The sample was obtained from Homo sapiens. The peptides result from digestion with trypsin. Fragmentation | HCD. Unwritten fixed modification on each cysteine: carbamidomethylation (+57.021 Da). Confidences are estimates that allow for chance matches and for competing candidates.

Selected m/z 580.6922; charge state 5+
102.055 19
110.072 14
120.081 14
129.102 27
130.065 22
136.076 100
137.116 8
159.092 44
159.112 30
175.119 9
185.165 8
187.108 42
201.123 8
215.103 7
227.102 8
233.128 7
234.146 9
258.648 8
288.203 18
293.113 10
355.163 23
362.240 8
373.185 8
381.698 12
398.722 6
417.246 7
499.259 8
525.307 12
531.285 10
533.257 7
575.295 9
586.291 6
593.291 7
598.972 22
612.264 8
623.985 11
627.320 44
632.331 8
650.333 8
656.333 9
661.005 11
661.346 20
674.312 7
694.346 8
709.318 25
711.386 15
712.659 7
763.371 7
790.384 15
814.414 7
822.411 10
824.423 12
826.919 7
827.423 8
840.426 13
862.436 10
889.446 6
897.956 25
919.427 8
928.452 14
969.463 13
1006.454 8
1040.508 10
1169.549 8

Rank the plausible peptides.
1. DVRQQYESVAAKNLQEAEEWYKSK, secure, 99%

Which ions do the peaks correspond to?
y2 (234.146), y3 (362.240), y4 (525.307), y5 (711.386), y6 (840.426), y7 (969.463), y8 (1040.508), y9 (1169.549), y13^2 (826.919), y14^2 (862.436), y14^3 (575.295), y15^2 (897.956), y15^3 (598.972), y17^3 (661.005), b2 (215.103), b4 (499.259), b5 (627.320), b6 (790.384), b7 (919.427), b8 (1006.454), y1-H2O (129.102), y6-H2O (822.411), a2 (187.108), int YE (293.113), immonium E (102.055), immonium Y (136.076), immonium W (159.092), y13^2 iso1 (827.423)